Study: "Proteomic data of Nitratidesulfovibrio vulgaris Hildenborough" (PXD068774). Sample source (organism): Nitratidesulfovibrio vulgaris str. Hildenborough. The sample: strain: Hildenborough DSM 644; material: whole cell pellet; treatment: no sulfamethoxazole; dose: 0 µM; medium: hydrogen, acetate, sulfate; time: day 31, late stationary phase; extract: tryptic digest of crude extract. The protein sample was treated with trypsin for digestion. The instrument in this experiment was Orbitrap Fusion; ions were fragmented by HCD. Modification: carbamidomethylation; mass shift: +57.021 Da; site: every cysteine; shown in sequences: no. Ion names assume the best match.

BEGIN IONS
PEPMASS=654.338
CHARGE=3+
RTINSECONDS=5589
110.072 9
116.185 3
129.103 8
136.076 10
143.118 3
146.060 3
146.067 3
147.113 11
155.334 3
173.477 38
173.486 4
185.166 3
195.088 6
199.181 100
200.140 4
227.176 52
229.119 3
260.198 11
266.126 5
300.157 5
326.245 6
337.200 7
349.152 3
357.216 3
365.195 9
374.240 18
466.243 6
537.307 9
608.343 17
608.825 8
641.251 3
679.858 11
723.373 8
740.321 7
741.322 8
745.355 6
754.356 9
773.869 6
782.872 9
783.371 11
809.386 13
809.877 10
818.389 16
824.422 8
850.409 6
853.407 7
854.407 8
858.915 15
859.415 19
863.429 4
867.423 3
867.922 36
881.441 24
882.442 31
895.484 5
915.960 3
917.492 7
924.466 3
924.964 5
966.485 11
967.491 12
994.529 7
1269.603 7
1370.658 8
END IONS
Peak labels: 147.11 [y1]; 260.20 [y2]; 374.24 [y3]; 537.31 [y4]; 608.34 [y5]; 723.37 [y6]; 824.42 [y7]; 881.44 [y8]; 994.53 [y9]; 867.42 [y16++]; 227.18 [b2]; 326.25 [b3]; 966.49 [b9]; 129.10 [y1-H2O]; 357.22 [y3-NH3]; 863.43 [y8-H2O]; 858.92 [y16-NH3++]; 199.18 [a2]; 195.09 [int GH]; 266.13 [int AGH]; 349.15 [int AYN]; 365.20 [int VAGH]; 110.07 [immonium H]; 136.08 [immonium Y]; 859.42 [y16-NH3++ M+1]; 867.92 [y16++ M+1]; 882.44 [y8 M+1]; 967.49 [b9 M+1]
Putative IDs:
* LLVAGHTCNLGTDAYNLK isolated at M+1	probable
Chemical formula: C85H138N24O27S | Monoisotopic mass: 1958.9884 Da | Intensity explained: 64% | Observed mass: 1959.992 Da (M+1 peak) | Residues the ladder does not order: A4-N9